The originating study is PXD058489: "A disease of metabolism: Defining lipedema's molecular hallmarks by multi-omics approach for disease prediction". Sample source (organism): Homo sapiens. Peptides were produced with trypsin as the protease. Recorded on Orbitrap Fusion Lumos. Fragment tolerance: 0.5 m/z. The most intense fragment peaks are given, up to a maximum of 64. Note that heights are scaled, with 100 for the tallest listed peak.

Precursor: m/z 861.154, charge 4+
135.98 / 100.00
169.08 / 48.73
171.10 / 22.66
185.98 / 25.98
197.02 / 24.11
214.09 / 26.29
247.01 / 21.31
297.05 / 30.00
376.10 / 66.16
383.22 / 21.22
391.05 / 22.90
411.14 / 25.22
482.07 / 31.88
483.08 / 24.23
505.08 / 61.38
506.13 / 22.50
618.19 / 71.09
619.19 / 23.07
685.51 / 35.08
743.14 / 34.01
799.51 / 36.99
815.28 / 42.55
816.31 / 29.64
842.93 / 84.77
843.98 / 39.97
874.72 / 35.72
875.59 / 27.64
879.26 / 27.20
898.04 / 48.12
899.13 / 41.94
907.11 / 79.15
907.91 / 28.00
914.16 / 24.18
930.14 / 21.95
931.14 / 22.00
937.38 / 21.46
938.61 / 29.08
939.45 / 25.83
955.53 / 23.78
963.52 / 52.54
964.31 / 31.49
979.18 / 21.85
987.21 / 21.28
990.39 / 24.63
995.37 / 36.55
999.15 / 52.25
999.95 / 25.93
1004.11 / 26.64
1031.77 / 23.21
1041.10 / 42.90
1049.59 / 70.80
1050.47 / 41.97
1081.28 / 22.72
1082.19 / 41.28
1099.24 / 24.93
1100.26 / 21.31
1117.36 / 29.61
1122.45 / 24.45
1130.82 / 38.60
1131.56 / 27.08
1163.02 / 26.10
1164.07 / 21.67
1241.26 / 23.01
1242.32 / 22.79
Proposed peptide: EGQNANM[Oxidation]ENLYTALQSIDRGEIVNM[Oxidation]LEGSGR [0.90]
Modified residues: oxidation on M7 and oxidation on M25
Monoisotopic mass: 3440.5936 Da
Share of listed intensity explained: 34%
Backbone bonds with an ion: 10 of 30
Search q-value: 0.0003
Organism: Homo sapiens
Observed mass: 3440.587 Da
Order not fixed by the main ion series: E1-N9, T12-A13, L14-Q15, S16-V23, G28-R31
Fragment annotation: imm Y (135.98), y(2)-18 (214.09), b(3)-18 (297.05), y(4) (376.10), y(7)(2+) (383.22), b(4)-18 (411.14), b(5)-18 (482.07), y(5) (505.08), y(5) 13C (506.13), y(6) (618.19), y(6) 13C (619.19), b(7)-18 (743.14), y(16)(2+) (874.72), y(8) (879.26), b(17)-18(2+) or y(17)(2+) (938.61), y(18)(2+) (995.37), b(9) (1004.11), y(20)(2+) (1081.28), b(10) (1117.36), y(21)(2+) (1163.02)